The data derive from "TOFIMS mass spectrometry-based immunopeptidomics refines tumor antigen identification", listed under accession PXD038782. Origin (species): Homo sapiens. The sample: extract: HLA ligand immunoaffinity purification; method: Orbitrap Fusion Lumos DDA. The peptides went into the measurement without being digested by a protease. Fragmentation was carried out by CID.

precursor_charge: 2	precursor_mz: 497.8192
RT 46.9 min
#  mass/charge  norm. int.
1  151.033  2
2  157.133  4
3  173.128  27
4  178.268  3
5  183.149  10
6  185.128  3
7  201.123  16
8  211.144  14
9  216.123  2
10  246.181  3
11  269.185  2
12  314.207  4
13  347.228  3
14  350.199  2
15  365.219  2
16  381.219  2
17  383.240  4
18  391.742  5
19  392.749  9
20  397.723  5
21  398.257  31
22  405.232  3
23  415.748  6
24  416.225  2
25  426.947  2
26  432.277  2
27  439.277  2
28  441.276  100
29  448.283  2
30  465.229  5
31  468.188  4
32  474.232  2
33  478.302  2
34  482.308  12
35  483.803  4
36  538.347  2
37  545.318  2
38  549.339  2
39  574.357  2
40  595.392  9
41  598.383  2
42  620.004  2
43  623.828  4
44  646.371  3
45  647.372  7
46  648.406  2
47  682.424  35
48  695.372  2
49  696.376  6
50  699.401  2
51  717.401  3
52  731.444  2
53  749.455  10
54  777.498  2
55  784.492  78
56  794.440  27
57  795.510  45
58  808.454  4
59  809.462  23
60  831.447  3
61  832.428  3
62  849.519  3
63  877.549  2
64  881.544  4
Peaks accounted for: 183.149 = a(2)+, 211.144 = b(2)+, 246.181 = y(2)+, 347.228 = y(3)+, 392.749 = y(7)++, 439.277 = b(8)++, 441.276 = y(8)++, 549.339 = b(5)+, 574.357 = y(5)+, 648.406 = b(6)+, 731.444 = b(7)-H2O+, 749.455 = b(7)+, 784.492 = y(7)+, 877.549 = b(8)+, 881.544 = y(8)+
Suggested sequence: IPPIQVTKV (99%)
Modified residues: none; Molecular formula: C47H83N11O12; Error: +1.6 ppm; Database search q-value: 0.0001; Protein match: Nuclear receptor corepressor 2 (NCOR2, Q9Y618); Location: 973-981; Precursor neutral mass: 993.624 Da
Likely also present: SILSIVHVK, charge 2, m/z 498.32; its peaks: 201.123 = b(2)+, 314.207 = b(3)+, 383.240 = y(3)+, 482.308 = y(4)+, 595.392 = y(5)+, 682.424 = y(6)+, 795.510 = y(7)+, 849.519 = b(8)+